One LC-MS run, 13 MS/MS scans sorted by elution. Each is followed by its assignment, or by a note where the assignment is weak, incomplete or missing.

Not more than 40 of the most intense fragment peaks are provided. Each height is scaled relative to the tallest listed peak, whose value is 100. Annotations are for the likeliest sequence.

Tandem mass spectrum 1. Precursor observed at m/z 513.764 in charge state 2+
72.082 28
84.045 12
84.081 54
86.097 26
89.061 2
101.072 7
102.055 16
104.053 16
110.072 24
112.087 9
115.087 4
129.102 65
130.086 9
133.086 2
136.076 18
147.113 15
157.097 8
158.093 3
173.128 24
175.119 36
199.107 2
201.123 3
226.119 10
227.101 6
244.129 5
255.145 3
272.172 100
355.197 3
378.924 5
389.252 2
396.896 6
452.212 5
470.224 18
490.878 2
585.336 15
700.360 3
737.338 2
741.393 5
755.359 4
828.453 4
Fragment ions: y1+ +R 175.119 | y2+ +P 272.172 | y6+ 741.393 | b2+ +VG 157.097 | b7+ 755.359 | y1-NH3+ 158.093 | y2-NH3+ 255.145 | a2+ 129.102 | int(EP-CO) 199.107 | int(EP) 227.101 | int(KD) 244.129 | int(PEK) 355.197 | int(PEKD) 470.224 | immonium V 72.082 | immonium E-H2O 84.045 | immonium K-NH3 84.081 | immonium E 102.055 | immonium R-NH3 112.087
Match: VGEPEKDPR 50%

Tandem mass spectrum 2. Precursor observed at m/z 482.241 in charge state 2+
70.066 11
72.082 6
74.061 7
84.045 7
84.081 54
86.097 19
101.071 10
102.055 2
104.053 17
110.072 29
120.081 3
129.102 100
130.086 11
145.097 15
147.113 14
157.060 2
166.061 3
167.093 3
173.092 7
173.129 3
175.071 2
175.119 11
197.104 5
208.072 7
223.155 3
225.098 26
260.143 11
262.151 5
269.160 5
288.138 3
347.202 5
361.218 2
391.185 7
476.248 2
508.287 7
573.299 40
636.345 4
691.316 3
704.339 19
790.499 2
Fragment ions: y1+ +R 175.119 | y3+ +TA 347.202 | y4+ +E 476.248 | y5+ +P 573.299 | y6+ +M 704.339 | b2+ +MK 260.143 | b3+ +M 391.185 | immonium P 70.066 | immonium T 74.061 | immonium E-H2O 84.045 | immonium K-NH3 84.081 | immonium E 102.055 | immonium M 104.053
Match: MKMPETAR 99%
Modified residues: none; Chemical formula: C39H70N12O12S2

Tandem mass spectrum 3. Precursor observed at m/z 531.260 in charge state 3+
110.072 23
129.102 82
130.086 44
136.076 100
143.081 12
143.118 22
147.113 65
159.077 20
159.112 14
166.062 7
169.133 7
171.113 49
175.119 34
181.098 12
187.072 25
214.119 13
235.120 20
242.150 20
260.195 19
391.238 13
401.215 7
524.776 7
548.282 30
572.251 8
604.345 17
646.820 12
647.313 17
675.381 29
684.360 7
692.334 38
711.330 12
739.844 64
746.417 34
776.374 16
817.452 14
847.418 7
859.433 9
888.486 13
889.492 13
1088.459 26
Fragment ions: y1+ +K 147.113 | y2+ +L 260.195 | y3+ +M 391.238 | y8++ 524.776 | y10++ +ED 646.820 | y11++ +E 711.330 | y12++ +G 739.844 | b2+ +LG 171.113 | y1-H2O+ 129.102 | y1-NH3+ 130.086 | a2+ 143.118
Match: LGEEDEKREDMLK 99%
Modified residues: none; Chemical formula: C65H110N18O26S

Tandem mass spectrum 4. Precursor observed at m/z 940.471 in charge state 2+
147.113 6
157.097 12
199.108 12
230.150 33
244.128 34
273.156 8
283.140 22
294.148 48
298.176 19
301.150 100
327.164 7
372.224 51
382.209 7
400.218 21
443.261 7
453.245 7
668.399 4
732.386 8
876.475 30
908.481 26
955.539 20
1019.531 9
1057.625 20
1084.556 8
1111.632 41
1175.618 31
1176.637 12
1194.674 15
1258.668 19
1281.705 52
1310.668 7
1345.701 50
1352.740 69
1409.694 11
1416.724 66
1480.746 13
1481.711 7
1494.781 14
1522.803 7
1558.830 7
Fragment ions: y1+ +K 147.113 | y2+ +M[Oxidation] 294.148 | y6+ 732.386 | y8+ +MR 1019.531 | y10+ +GV 1175.618 | y12+ +SM[Oxidation] 1409.694 | b3+ +SGV 244.128 | b4+ +G 301.150 | b5+ +V 400.218 | y2-CH4SO+ 230.150 | y6-CH4SO+ 668.399 | y8-CH4SO+ 955.539 | y10-CH4SO+ 1111.632 | y11-CH4SO+ 1258.668 | y12-CH4SO+ 1345.701 | y13-CH4SO+ 1416.724 | b4-H2O+ 283.140 | b5-H2O+ 382.209 | b6-H2O+ 453.245 | b12-CH4SO+ 1084.556 | b16-CH4SO+ 1522.803 | a4+ 273.156 | a5+ 372.224
Match: SGVGVASM[Oxidation]GVMRPELVM[Oxidation]K 99%
Modified residues: oxidation on M8 and oxidation on M17; Chemical formula: C78H138N22O25S3

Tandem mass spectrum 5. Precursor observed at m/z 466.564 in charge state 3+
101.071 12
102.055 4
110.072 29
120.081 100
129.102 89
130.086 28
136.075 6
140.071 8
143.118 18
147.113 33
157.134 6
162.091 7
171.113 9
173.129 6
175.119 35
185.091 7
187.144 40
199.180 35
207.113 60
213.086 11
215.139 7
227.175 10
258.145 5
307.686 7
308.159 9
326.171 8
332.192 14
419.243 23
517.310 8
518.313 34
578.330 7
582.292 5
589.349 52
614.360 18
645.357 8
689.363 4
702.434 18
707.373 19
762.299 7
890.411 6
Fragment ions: none
Match: unknown

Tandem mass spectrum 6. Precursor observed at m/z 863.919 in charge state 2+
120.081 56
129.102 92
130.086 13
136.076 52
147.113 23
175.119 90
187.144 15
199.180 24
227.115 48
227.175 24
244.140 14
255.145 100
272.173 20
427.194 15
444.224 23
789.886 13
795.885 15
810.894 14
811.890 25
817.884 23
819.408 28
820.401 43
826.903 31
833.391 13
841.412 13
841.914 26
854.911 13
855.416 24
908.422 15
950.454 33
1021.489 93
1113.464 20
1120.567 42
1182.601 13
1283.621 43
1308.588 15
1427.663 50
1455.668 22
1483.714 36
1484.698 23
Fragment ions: y1+ +R 175.119 | y2+ +P 272.173 | y8+ 819.408 | y9+ +M 950.454 | y10+ +A 1021.489 | y11+ +V 1120.567 | y12+ +Y 1283.621 | y14+ +AE 1483.714 | y15++ +R 820.401 | b2+ +SR 244.140 | b4+ +AE 444.224 | b8+ 908.422 | b13+ 1308.588 | b14+ +F 1455.668 | y2-NH3+ 255.145 | y15-NH3++ 811.890 | b2-NH3+ 227.115 | b4-NH3+ 427.194 | parent-H2O++ 854.911 | parent-NH3++ 855.416 | immonium F 120.081 | immonium Y 136.076
Match: SRAEYVAMAANSGFPR 99%
Modified residues: none; Chemical formula: C74H115N23O23S

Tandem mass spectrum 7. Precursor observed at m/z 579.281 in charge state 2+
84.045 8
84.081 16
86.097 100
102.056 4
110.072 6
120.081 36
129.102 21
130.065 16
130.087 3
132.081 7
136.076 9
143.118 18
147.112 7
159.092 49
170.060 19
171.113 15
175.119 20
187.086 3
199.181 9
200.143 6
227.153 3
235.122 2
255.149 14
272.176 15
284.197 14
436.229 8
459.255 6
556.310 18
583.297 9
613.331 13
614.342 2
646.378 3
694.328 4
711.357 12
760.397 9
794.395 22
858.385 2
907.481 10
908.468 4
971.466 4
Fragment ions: y1+ +R 175.119 | y4+ +GGF 436.229 | y5+ +F 583.297 | y6+ +Q 711.357 | y7+ +M[Oxidation] 858.385 | y8+ +L 971.466 | y6-NH3+ 694.328 | y7-CH4SO+ 794.395 | y8-CH4SO+ 907.481 | a2+ 272.176 | immonium Q-NH3 84.045 | immonium L/I 86.097 | immonium F 120.081 | immonium W 159.092
Match: WLM[Oxidation]QFGGFR 99%
Modified residues: oxidation on M3; Chemical formula: C55H76N14O12S
Probably mixed in: GLLLFGPPGTGK, 2+, precursor 578.84. Ions: y1+ 147.112 | b2+ 171.113 | b3+ 284.197 | y5+ 459.255 | y6+ 556.310 | y7+ 613.331 | y8+ 760.397

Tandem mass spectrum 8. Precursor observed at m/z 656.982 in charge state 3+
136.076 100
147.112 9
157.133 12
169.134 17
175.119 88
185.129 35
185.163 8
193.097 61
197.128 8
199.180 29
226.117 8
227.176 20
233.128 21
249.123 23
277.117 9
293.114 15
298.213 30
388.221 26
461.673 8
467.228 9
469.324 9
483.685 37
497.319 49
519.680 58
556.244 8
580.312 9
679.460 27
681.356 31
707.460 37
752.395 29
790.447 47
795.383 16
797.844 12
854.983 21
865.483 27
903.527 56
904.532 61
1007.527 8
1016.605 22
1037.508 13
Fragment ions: none
Match: unassigned

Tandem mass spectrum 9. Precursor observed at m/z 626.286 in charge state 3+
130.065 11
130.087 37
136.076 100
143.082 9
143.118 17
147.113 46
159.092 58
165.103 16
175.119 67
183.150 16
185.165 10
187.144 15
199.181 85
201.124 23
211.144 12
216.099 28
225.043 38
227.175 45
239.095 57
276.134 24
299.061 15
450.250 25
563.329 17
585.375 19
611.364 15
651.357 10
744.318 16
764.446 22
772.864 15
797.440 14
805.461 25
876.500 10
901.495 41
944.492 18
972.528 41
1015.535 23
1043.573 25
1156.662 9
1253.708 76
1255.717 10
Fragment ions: none
Match: unknown

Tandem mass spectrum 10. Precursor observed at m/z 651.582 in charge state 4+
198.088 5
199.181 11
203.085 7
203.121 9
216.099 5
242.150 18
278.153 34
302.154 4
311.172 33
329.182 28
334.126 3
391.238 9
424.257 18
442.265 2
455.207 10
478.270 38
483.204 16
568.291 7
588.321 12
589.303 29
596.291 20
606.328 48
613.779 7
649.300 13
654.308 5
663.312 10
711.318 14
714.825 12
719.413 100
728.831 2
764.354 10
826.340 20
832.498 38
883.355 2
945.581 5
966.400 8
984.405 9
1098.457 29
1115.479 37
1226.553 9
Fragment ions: y2+ +MK 278.153 | y3+ +I 391.238 | y4+ +S 478.270 | y5+ +Q 606.328 | y6+ +I 719.413 | y7+ +I 832.498 | y8+ +L 945.581 | b4+ 483.204 | b5+ +L 596.291 | b6+ +D 711.318 | b7+ +D 826.340 | b8+ +G 883.355 | b9+ +T 984.405 | b10+ +N 1098.457 | b11+ +K 1226.553 | b11++ 613.779 | b12++ +V 663.312 | b13++ +M 728.831 | b14++ +A 764.354 | y5-H2O+ 588.321 | y5-NH3+ 589.303 | b9-H2O+ 966.400 | b12-H2O++ 654.308 | a2+ 203.121 | a4+ 455.207 | a5+ 568.291 | int(TN-H2O) 198.088 | int(MA) 203.085 | int(TN) 216.099 | int(IQ) 242.150 | int(VMA) 302.154 | int(IQS-H2O) 311.172 | int(IQS) 329.182 | int(MAM) 334.126 | int(IIQS) 442.265
Match: VMDHLDDGTNKVMAMLIIQSIMK 99%
Modified residues: none; Chemical formula: C111H191N29O34S4

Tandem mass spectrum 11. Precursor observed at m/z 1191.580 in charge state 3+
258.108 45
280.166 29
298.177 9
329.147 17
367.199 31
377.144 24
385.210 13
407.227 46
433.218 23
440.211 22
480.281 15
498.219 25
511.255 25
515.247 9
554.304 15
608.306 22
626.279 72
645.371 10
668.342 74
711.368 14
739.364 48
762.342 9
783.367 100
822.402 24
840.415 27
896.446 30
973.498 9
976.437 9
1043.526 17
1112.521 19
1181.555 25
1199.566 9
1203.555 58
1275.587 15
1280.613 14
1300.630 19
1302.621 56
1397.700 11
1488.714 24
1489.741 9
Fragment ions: none
Match: none found

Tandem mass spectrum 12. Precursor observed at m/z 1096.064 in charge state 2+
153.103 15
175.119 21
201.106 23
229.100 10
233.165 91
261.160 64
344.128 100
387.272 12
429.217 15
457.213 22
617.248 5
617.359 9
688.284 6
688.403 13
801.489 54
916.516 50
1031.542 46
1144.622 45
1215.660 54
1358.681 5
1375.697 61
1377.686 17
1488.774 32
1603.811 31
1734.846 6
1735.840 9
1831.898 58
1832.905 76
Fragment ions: y1+ +R 175.119 | y3+ +LV 387.272 | y5+ +TE 617.359 | y6+ +A 688.403 | y7+ +L 801.489 | y8+ +D 916.516 | y9+ +D 1031.542 | y10+ +L 1144.622 | y11+ +A 1215.660 | y12+ +C[Carbamidomethyl] 1375.697 | y13+ +L 1488.774 | y14+ +D 1603.811 | y15+ +M 1734.846 | y16+ +P 1831.898 | b2+ +FI 261.160 | y12-NH3+ 1358.681 | a2+ 233.165 | int(PM-CO) 201.106 | int(PM) 229.100 | int(PMD) 344.128 | int(PMDL) 457.213 | int(PMDLC[Carbamidomethyl]) 617.248 | int(PMDLC[Carbamidomethyl]A) 688.284 | y15+ 13C 1735.840 | y16+ 13C 1832.905
Match: FIVPMDLC[Carbamidomethyl]ALDDLATELVR 99%
Modified residues: carbamidomethylation on C8; Chemical formula: C97H159N23O30S2

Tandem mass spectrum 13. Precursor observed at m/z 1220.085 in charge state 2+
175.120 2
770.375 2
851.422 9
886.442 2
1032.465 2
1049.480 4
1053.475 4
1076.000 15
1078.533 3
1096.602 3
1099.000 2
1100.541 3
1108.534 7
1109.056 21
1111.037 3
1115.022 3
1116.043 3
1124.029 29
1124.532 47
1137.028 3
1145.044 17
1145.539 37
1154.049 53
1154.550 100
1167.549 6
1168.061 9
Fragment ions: none
Match: no confident match

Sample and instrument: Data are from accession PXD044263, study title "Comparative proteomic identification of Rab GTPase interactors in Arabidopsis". The sample was obtained from Arabidopsis thaliana. Experimental condition: strain: Col-0; material: roots; treatment: naphthyl acetic acid; dose: 5 µM; time: 3 days after treatment (17 days growth); medium: 0.3x Murashige and Skoog, 1% sucrose, liquid; extract: anti-GFP co-immunoprecipitation of crosslinked microsomes. The peptides result from digestion with trypsin. Measurements were performed with Q Exactive as the instrument.